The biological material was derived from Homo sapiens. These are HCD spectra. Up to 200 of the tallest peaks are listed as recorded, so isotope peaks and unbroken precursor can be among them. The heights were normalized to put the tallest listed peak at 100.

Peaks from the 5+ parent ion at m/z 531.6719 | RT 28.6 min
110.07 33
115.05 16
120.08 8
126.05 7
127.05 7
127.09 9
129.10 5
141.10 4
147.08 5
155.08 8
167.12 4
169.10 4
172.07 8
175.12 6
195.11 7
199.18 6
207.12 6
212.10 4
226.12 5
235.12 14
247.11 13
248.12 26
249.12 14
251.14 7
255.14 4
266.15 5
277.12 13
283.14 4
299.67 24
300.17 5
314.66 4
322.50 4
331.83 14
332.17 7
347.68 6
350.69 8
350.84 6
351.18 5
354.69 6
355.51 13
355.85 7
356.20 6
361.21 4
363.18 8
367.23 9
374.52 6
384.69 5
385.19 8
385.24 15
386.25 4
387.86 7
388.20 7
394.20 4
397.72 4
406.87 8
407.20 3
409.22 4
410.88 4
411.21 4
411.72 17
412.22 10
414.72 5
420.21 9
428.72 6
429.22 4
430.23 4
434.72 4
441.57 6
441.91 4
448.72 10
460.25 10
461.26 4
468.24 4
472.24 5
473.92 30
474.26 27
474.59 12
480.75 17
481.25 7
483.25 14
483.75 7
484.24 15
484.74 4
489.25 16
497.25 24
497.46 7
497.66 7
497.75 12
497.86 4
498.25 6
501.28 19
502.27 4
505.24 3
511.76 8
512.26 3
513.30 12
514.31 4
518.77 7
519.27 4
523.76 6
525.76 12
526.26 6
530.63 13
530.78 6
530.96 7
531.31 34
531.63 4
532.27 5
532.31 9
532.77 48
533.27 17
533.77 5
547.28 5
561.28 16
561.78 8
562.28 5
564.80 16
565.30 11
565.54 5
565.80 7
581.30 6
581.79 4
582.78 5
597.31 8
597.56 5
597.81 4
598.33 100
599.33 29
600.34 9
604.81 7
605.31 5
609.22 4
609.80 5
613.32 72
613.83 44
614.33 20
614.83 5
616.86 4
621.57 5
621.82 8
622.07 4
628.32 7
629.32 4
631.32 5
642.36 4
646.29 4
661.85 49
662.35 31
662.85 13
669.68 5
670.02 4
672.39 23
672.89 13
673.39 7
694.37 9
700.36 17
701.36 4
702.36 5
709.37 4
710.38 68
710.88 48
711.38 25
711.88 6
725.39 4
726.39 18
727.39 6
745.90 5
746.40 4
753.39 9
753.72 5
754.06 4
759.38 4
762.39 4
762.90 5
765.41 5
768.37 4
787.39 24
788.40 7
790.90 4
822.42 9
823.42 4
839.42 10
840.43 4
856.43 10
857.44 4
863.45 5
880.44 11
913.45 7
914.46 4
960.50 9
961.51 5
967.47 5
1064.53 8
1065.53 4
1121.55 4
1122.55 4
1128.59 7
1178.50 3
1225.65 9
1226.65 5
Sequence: GGGPGAPHEGPLHAPPPPAPHQPPAASR
ID confidence: very high, 99%
Alternatives: none found
Modifications: none
Formula: C118H176N38O33
Monoisotopic mass: 2653.3262 Da
Precursor error: -1.2 ppm
Intensity explained: 51%
Backbone bonds with an ion: 14 of 27
From protein: Tumor necrosis factor ligand superfamily member 11 (TNFSF11, O14788)
Measured neutral mass: 2653.323 Da
Stretches of unproven order: P4-A6, P7-H13, P18-A19, P24-S27
Interpreted peaks:
| m/z | ion |
|---|---|
| 175.12 | y1 +R |
| 501.28 | y5 |
| 251.14 | y5++ |
| 598.33 | y6 +P |
| 299.67 | y6++ |
| 726.39 | y7 +Q |
| 863.45 | y8 +H |
| 960.50 | y9 +P |
| 480.75 | y9++ |
| 1128.59 | y11 +PA |
| 564.80 | y11++ |
| 1225.65 | y12 +P |
| 613.32 | y12++ |
| 409.22 | y12+++ |
| 661.85 | y13++ +P |
| 441.57 | y13+++ |
| 710.38 | y14++ +P |
| 473.92 | y14+++ |
| 745.90 | y15++ +A |
| 753.39 | y22+++ |
| 497.46 | y25^5 +PGA |
| 115.05 | b2 +GG |
| 172.07 | b3 +G |
| 582.78 | b13++ |
| 581.30 | y6-NH3 |
| 709.37 | y7-NH3 |
| 354.69 | y7-H2O++ |
| 472.24 | y9-NH3++ |
| 604.81 | y12-NH3++ |
| 505.24 | b12-H2O++ |
| 127.09 | internal GP-CO |
| 141.10 | internal AP-CO |
| 155.08 | internal GP |
| 167.12 | internal PP-CO |
| 169.10 | internal AP |
| 195.11 | internal PP |
| 207.12 | internal PH-CO |
| 212.10 | internal GGP |
| 226.12 | internal QP |
| 235.12 | internal PH |
| 266.15 | internal APP |
| 283.14 | internal GPGA |
| 460.25 | internal PPPPA |
| 597.31 | internal PPPAPH |
| 628.32 | internal PPAPHQ |
| 631.32 | internal PHEGPL |
| 110.07 | imm. H |
| 300.17 | y6++ isotope |
| 441.91 | y13+++ isotope |
| 461.26 | internal PPPPA isotope |
| 474.26 | y14+++ isotope |
| 474.59 | y14+++ 2nd isotope |
| 481.25 | y9++ isotope |
| 497.66 | y25^5 isotope |
| 497.86 | y25^5 2nd isotope |
| 565.30 | y11++ isotope |
| 565.80 | y11++ 2nd isotope |
| 599.33 | y6 isotope |
| 600.34 | y6 2nd isotope |
| 605.31 | y12-NH3++ isotope |
| 613.83 | y12++ isotope |
| 614.33 | y12++ 2nd isotope |
| 614.83 | y12++ 3rd isotope |
| 629.32 | internal PPAPHQ isotope |
| 662.35 | y13++ isotope |
| 662.85 | y13++ 2nd isotope |
| 710.88 | y14++ isotope |
| 711.38 | y14++ 2nd isotope |
| 711.88 | y14++ 3rd isotope |
| 727.39 | y7 isotope |
| 746.40 | y15++ isotope |
| 753.72 | y22+++ isotope |
| 754.06 | y22+++ 2nd isotope |
| 961.51 | y9 isotope |
| 1226.65 | y12 isotope |